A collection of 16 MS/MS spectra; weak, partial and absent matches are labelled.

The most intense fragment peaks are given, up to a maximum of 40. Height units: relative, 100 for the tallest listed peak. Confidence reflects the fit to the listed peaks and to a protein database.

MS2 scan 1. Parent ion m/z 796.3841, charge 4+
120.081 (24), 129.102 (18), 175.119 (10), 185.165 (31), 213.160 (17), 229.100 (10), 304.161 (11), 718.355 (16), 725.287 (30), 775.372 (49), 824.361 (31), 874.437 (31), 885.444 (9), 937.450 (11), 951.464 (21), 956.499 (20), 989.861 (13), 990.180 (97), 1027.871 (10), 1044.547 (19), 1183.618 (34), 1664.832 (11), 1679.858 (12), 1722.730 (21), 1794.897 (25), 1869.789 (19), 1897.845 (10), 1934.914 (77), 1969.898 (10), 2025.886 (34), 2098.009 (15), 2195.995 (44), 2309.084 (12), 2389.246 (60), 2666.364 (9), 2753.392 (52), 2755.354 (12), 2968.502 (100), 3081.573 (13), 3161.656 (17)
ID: GREGS(ph)LTGTKDQAPDEFVGLGLVGGNVDWK, 0.45 or GREGSLT(ph)GTKDQAPDEFVGLGLVGGNVDWK, 0.20 or GREGSLTGT(ph)KDQAPDEFVGLGLVGGNVDWK, 0.15
Fragment matches for the first candidate:
y6+: 718.355
y7+: 775.372
y8+: 874.437
y10+: 1044.547
b16+: 1722.730
b17+: 1869.789
b19+: 2025.886
b21+: 2195.995
b22+: 2309.084
y1-H2O+: 129.102
b21-H3PO4+: 2098.009
imm. F: 120.081

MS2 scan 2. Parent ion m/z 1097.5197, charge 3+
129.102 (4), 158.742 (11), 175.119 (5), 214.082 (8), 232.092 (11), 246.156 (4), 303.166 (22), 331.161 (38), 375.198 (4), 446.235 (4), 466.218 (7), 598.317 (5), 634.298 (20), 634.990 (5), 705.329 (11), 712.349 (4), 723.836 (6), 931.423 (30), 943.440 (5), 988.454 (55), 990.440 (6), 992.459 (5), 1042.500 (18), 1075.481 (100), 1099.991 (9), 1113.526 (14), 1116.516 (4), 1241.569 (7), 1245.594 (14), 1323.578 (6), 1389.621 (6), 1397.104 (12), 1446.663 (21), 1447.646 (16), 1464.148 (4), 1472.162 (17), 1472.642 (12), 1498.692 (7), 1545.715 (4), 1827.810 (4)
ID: SSGVP(ox)GLESEVAGAQETEVGGSGISGPEAGMAEAR via the M+1 peak, 0.90
PTMs: oxidation on P5
Formula: C133H217N39O56S
Calculated mass: 3288.5052 Da
From protein: EH domain-binding protein 1-like protein 1 (EHBP1L1, Q8N3D4)
Fragment matches:
y1+: 175.119
y2+: 246.156
y3+: 375.198
y4+: 446.235
y6+: 634.298
y7+: 705.329
y9+: 931.423
y9++: 466.218
y10+: 988.454
y11+: 1075.481
y13+: 1245.594
y16+: 1446.663
y16++: 723.836
y17+: 1545.715
y24++: 1116.516
b3+: 232.092
b4+: 331.161
b3-H2O+: 214.082
a4+: 303.166

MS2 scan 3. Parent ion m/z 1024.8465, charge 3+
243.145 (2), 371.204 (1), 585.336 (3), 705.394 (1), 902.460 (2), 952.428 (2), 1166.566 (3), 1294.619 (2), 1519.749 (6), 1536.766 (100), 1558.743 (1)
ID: not identified

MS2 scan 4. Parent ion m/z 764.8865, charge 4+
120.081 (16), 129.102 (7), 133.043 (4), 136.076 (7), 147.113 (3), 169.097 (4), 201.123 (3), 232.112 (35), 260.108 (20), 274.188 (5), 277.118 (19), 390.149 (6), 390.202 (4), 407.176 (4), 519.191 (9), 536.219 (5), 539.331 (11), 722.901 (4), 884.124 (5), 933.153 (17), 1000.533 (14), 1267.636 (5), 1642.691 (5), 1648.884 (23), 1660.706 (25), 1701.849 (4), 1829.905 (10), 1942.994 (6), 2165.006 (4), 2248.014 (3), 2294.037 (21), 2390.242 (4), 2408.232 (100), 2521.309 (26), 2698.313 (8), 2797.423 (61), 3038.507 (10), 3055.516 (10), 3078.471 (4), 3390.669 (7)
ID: C(cam)VFELPAEN(deam)DKPHDVEINKIISTTASK, 0.25 or C(cam)VFELPAENDKPHDVEIN(deam)KIISTTASK, 0.20
Fragment matches for the first candidate:
y1+: 147.113
y22+: 2408.232
y23+: 2521.309
y24+++: 884.124
y25+: 2797.423
y25+++: 933.153
b2+: 260.108
b3+: 407.176
b4+: 536.219
y1-H2O+: 129.102
y22-H2O+: 2390.242
a1+: 133.043
a2+: 232.112
int(PA): 169.097
int(IS): 201.123
int(FE): 277.118
int(FEL): 390.202
imm. F: 120.081

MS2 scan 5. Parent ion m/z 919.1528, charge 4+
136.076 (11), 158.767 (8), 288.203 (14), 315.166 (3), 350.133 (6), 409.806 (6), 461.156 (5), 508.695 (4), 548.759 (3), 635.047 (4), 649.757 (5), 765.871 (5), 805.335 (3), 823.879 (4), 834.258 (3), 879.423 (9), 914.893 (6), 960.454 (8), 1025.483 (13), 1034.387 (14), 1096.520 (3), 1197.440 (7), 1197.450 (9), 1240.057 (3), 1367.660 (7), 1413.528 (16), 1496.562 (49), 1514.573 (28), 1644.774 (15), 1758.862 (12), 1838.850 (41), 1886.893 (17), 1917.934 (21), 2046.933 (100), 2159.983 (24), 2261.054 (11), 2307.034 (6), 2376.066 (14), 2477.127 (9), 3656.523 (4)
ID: C(cam)HC(cam)HQ(-nh3)QSLYTDTIC(cam)EINYSAIHPGLC(cam)EDLR, 0.20 or C(cam)HC(cam)HQQ(-nh3)SLYTDTIC(cam)EINYSAIHPGLC(cam)EDLR, 0.20
Fragment matches for the first candidate:
y2+: 288.203
y9+: 1096.520
y9++: 548.759
y12+: 1367.660
y13++: 765.871
y14+: 1644.774
y15++: 879.423
y16+: 1886.893
y17+: 2046.933
y18+: 2159.983
y19+: 2261.054
y20+: 2376.066
y21+: 2477.127
b6+: 834.258
b7++: 461.156
b8+: 1034.387
b9+: 1197.450
b10++: 649.757
b11+: 1413.528
b12+: 1514.573
b8-H2O++: 508.695
b12-H2O+: 1496.562
b13-H2O++: 805.335
precursor-NH3++++: 914.893
imm. Y: 136.076

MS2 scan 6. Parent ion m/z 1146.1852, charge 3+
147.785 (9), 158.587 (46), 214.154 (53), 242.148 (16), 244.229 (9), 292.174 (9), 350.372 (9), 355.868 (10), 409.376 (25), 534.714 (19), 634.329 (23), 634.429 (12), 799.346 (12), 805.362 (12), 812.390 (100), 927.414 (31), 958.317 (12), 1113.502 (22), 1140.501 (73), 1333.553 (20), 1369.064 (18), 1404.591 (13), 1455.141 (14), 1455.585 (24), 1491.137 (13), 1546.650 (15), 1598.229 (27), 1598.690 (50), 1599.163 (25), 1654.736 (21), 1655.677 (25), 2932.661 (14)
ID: QLSQATAAATNHTTDN(deam)GVGPEEESVDPNQYYK, 0.70 or QLSQATAAATN(deam)HTTDNGVGPEEESVDPNQYYK, 0.15
Fragment matches for the first candidate:
y6+: 812.390
y7+: 927.414
y9+: 1113.502
y13++: 799.346
y14+: 1654.736
y24++: 1333.553
y25++: 1369.064
y26++: 1404.591
y27++: 1455.141
y30++: 1598.229
b2+: 242.148
b16-NH3++: 805.362
a2+: 214.154
precursor-NH3+++: 1140.501

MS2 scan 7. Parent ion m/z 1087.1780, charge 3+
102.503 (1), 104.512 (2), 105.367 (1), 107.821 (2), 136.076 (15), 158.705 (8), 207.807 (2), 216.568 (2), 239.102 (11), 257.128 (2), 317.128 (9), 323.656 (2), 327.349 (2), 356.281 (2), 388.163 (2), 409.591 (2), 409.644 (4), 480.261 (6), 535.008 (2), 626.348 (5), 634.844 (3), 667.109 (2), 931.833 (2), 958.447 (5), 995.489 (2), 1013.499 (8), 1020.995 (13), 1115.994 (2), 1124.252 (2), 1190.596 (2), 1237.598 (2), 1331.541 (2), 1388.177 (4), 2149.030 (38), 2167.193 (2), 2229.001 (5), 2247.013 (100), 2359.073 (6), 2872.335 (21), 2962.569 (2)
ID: MGQAPSQSLLPPAQDQPRS(ph)PVPSAFSDQSR, 0.20 or MGQAPSQSLLPPAQDQPRSPVPSAFSDQS(ph)R, 0.10 or MGQAPSQSLLPPAQDQPRSPVPSAFS(ph)DQSR, 0.10
Fragment matches for the first candidate:
y11+: 1190.596
y20+: 2247.013
y25++: 1388.177
y26+: 2872.335
b3+: 317.128
b4+: 388.163
b10+: 1013.499
y20-H2O+: 2229.001
b10-H2O+: 995.489
b20-H2O+: 2149.030
int(PSQSLL): 626.348

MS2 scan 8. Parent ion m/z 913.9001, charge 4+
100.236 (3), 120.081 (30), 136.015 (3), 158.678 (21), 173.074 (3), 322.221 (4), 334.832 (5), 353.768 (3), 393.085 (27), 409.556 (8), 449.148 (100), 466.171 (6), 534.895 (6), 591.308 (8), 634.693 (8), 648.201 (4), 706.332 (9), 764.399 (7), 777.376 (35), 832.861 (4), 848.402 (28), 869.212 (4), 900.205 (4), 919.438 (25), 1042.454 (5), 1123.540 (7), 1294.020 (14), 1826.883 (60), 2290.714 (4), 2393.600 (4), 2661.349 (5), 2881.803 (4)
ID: LSDPAVC(cam)GDRQPGDPSSGSAEDGADSGFAAADDTLSR via the M+1 peak, 0.60
Fragment matches:
y5+: 591.308
y6+: 706.332
y7+: 777.376
y8+: 848.402
y9+: 919.438
y11+: 1123.540
b21++: 1042.454
imm. F: 120.081

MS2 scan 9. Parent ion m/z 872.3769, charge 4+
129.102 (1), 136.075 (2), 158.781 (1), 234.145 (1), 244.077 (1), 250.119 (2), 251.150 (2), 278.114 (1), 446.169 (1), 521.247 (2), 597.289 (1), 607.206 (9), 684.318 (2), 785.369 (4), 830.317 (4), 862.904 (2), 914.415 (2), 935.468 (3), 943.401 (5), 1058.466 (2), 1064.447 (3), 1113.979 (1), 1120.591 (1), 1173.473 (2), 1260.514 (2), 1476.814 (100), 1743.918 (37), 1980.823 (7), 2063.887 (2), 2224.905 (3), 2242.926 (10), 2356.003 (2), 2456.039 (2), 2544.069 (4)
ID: LHS(ph)SNPNLSTLDFGEEKNYSDGSETSSEFSK, 0.50 or LHSS(ph)NPNLSTLDFGEEKNYSDGSETSSEFSK, 0.45
From protein: Oxysterol-binding protein-related protein 3 (OSBPL3, Q9H4L5)
Fragment matches for the first candidate:
y2+: 234.145
y5+: 597.289
y6+: 684.318
y7+: 785.369
y8+: 914.415
y10+: 1058.466
y11+: 1173.473
y12+: 1260.514
y18+: 1980.823
y19++: 1064.447
y20+: 2242.926
y21+: 2356.003
y23+: 2544.069
b2+: 251.150
b7+: 830.317
b8+: 943.401
b18+: 2063.887
b19++: 1113.979
y1-H2O+: 129.102
y20-H2O+: 2224.905
b5-H3PO4+: 521.247
imm. Y: 136.075

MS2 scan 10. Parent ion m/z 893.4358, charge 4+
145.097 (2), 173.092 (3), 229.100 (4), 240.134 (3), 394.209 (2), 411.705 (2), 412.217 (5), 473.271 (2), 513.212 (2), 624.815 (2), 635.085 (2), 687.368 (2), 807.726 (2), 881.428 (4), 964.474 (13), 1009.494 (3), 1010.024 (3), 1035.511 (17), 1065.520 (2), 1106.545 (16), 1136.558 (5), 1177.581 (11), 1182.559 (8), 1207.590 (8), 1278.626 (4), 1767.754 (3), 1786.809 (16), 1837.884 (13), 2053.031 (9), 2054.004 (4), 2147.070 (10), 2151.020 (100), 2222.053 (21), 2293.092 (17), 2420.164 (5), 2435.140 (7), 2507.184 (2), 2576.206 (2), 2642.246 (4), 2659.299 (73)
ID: TAPAAPAEDAVAAAAAAPSEPSEPSRPS(ph)PQPKPRTP, 0.35 or TAPAAPAEDAVAAAAAAPSEPSEPSRPSPQPKPRT(ph)P, 0.25 or TAPAAPAEDAVAAAAAAPSEPS(ph)EPSRPSPQPKPRTP, 0.15 or TAPAAPAEDAVAAAAAAPSEPSEPS(ph)RPSPQPKPRTP, 0.10
Fragment matches for the first candidate:
y16+: 1837.884
y19+: 2151.020
y20+: 2222.053
y21+: 2293.092
y22++: 1182.559
y23+: 2435.140
b2+: 173.092
b5+: 412.217
b12+: 1065.520
b13+: 1136.558
b14+: 1207.590
b15+: 1278.626
y19-H3PO4+: 2053.031
y26-NH3+: 2659.299
b5-H2O+: 394.209
a2+: 145.097
int(APA): 240.134

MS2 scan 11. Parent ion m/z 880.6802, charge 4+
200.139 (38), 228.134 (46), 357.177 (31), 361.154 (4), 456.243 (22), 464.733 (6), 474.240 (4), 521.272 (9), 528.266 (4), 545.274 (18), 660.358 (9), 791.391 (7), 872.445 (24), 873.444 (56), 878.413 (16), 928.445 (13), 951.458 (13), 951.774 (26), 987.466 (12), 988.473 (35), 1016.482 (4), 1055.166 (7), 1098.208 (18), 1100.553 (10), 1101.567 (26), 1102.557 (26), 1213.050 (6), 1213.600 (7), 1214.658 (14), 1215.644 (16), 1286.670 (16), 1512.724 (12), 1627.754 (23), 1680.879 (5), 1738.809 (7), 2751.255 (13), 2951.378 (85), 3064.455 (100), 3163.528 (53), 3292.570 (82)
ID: NLEVIVTNGYDKDGFVQDIQN(deam)DIHASSSLNGR, 0.55 or NLEVIVTNGYDKDGFVQDIQ(deam)NDIHASSSLNGR, 0.30
From protein: Acyl-CoA-binding domain-containing protein 5 (ACBD5, Q5T8D3)
Fragment matches for the first candidate:
y8+: 791.391
y9+: 928.445
y9++: 464.733
y10++: 521.272
y14+: 1512.724
y15+: 1627.754
y16++: 878.413
y25+: 2751.255
y26+++: 951.458
y27+: 2951.378
y28+: 3064.455
y29+: 3163.528
y29+++: 1055.166
y30+: 3292.570
y30+++: 1098.208
b2+: 228.134
b3+: 357.177
b4+: 456.243
y16-NH3+: 1738.809
a2+: 200.139

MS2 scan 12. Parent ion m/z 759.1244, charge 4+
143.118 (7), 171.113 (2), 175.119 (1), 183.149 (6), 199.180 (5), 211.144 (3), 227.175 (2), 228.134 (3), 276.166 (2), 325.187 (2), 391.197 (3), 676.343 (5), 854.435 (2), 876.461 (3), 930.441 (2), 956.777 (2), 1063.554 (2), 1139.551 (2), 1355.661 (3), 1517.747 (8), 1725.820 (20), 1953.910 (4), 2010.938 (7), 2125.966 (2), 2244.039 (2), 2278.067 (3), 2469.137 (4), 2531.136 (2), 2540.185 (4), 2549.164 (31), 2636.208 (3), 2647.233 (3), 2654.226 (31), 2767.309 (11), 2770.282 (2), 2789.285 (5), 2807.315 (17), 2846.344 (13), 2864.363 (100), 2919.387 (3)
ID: LIEQIHPSKDENQHSN(deam)ASQSLC(cam)DIIR, 0.15 or LIEQIHPSKDEN(deam)QHSNASQSLC(cam)DIIR, 0.15 or LIEQ(deam)IHPSKDENQHSNASQSLC(cam)DIIR, 0.10 or LIEQIHPSKDENQ(deam)HSNASQSLC(cam)DIIR, 0.05
Fragment matches for the first candidate:
y1+: 175.119
y5+: 676.343
y7+: 876.461
y24+: 2807.315
b2+: 227.175
y24-H2O+: 2789.285
a2+: 199.180

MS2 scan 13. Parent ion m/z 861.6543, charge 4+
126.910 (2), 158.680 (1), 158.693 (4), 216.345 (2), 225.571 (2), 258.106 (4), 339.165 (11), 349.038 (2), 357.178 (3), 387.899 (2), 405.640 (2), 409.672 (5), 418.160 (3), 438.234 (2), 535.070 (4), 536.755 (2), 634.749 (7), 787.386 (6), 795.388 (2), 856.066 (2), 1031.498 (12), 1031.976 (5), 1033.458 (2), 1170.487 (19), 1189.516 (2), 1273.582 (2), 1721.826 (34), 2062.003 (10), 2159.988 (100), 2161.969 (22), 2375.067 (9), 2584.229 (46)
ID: EQVVNGDVGAVSEPPC(cam)LPKEPAPPSPESHS(ph)PR, 0.30 or EQVVNGDVGAVSEPPC(cam)LPKEPAPPS(ph)PESHSPR, 0.15 or EQVVNGDVGAVSEPPC(cam)LPKEPAPPSPES(ph)HSPR, 0.10
Fragment matches for the first candidate:
y10+: 1170.487
y18++: 1031.976
y19+: 2159.988
y23++: 1273.582
b2+: 258.106
b3+: 357.178
y10-H3PO4++: 536.755
y19-H3PO4+: 2062.003
y19-H3PO4++: 1031.498
b3-H2O+: 339.165
b4-H2O+: 438.234

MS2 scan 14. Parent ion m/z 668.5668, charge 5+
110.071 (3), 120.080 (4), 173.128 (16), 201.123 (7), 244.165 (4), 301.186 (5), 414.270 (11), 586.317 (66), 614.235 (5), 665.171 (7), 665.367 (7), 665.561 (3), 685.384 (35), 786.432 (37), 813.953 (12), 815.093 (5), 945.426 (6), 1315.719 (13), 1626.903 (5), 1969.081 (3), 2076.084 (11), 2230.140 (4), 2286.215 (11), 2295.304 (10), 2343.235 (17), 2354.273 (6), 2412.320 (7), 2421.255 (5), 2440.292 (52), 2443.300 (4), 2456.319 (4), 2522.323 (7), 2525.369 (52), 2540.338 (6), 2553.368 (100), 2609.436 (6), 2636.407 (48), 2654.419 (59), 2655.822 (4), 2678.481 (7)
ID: C(pyrocam)YGLHAFIVPIREIGTHKPLPGITVGDIGPK, 0.35
Fragment matches:
y2+: 244.165
y3+: 301.186
y4+: 414.270
y6+: 586.317
y7+: 685.384
y8+: 786.432
y22+: 2295.304
b5+: 614.235
b8+: 945.426
b18+: 2076.084
b20+: 2286.215
b22+: 2440.292
b23+: 2553.368
b24+: 2654.419
b24-H2O+: 2636.407
a23+: 2525.369
int(TV-CO): 173.128
int(TV): 201.123
imm. H: 110.071
imm. F: 120.080

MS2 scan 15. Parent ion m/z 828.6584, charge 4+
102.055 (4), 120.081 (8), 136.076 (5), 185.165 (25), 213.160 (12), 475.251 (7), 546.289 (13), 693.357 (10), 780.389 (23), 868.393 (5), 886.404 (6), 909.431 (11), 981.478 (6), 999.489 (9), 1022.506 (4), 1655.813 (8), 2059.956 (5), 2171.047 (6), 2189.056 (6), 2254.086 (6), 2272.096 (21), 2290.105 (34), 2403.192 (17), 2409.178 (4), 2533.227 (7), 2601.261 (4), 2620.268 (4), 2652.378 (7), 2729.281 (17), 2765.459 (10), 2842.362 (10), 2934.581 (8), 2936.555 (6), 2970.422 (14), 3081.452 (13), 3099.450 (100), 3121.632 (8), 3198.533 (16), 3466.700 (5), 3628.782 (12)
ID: unidentified

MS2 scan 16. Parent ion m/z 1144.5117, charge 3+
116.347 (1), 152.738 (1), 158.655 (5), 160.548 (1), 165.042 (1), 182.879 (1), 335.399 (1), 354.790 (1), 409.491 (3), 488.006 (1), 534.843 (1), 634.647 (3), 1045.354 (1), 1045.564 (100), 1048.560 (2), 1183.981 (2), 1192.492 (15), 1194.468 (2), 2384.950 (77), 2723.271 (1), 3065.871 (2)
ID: none found

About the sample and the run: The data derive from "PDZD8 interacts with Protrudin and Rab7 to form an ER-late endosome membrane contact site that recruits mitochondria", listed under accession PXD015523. The sample was sourced from Homo sapiens. Digestion protease: trypsin. These spectra were measured on Q Exactive Plus. These are deconvoluted peaks, so an ion of higher charge, the precursor included, can appear at its 1+ m/z.